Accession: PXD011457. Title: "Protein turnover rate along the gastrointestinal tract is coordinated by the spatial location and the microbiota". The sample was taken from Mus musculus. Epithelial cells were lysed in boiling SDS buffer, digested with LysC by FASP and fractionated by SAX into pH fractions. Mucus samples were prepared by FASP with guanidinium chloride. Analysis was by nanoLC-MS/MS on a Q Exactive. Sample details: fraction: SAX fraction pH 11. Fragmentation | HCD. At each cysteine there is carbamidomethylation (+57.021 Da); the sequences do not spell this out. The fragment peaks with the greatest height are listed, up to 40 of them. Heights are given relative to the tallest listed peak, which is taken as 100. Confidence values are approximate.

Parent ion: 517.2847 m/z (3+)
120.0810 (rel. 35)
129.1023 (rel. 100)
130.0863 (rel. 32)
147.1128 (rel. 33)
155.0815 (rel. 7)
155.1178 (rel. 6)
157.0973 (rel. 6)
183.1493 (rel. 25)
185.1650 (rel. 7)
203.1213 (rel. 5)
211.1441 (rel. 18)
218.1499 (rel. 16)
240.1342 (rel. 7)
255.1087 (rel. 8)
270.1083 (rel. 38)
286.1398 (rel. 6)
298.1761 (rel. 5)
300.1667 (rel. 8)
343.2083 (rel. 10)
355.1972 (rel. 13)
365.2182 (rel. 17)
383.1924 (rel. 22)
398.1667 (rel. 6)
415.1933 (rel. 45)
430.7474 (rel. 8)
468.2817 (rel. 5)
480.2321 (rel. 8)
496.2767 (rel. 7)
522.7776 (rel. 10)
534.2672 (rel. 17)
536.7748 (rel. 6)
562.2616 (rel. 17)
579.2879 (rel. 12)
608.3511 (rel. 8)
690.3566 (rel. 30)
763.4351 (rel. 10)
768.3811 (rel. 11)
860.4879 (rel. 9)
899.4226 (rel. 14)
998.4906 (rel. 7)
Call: (+42.01)-TRDFKPGDLIFAK 99%
PTMs: acetylation on the N-terminus
Elemental formula: C72H112N18O20
Error: +1.4 ppm
Share of listed intensity explained: 73%
Residues the ladder does not order: T1-R2, G7-D8
Peak labels: y1+ 147.1128, y2+ 218.1499, y3+ 365.2182, y7+ 763.4351, y8+ 860.4879, y8++ 430.7474, b2+ 300.1667, b3+ 415.1933, b4+ 562.2616, b5+ 690.3566, b8++ 480.2321, b9++ 536.7748, y1-H2O+ 129.1023, y1-NH3+ 130.0863, b3-NH3+ 398.1667, a4+ 534.2672, int(PG) 155.0815, int(PGD) 270.1083, int(GDL) 286.1398, int(PGDL) 383.1924, int(PGDLI) 496.2767, Imm-F 120.0810